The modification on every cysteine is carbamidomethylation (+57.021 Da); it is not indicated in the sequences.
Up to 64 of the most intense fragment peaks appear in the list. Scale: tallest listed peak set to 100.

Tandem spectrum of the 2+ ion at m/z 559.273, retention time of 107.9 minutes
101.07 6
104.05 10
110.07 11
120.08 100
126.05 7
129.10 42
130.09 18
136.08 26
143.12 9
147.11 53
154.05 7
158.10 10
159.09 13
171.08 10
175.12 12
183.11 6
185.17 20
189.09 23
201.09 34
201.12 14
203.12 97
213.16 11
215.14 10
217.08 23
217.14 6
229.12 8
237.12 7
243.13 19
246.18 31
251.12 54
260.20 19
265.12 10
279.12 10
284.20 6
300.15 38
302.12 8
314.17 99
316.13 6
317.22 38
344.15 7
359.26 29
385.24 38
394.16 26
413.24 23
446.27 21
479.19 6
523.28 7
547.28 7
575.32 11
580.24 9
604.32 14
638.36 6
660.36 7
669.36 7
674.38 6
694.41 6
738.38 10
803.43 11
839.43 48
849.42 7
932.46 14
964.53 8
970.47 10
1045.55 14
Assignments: {"y1": 147.11, "y2": 260.20, "y3": 446.27, "y4": 575.32, "y5": 738.38, "y6": 839.43, "y7": 970.47, "b2": 279.12, "y1-H2O": 129.10, "y1-NH3": 130.09, "a2": 251.12, "int. TYE": 394.16, "int. YEW": 479.19, "int. TYEW": 580.24, "imm(M)": 104.05, "imm(F)": 120.08, "imm(Y)": 136.08, "imm(W)": 159.09}
Match: FMTYEWLK
How sure: 99%
Mods: none
Formula: C55H76N10O13S
Intensity explained: 38%
Cleavages seen: 7 of 7
Taxon: Mus musculus
Cleavage: one end was not made by the enzyme
Residues whose order the peaks leave open: none

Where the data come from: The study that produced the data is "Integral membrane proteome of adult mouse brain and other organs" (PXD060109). Source species: Mus musculus. Sample details: genotype: wild type; material: heart; extract: integral membrane fraction (carbonate-extracted); time: adult. The proteins were cleaved with trypsin.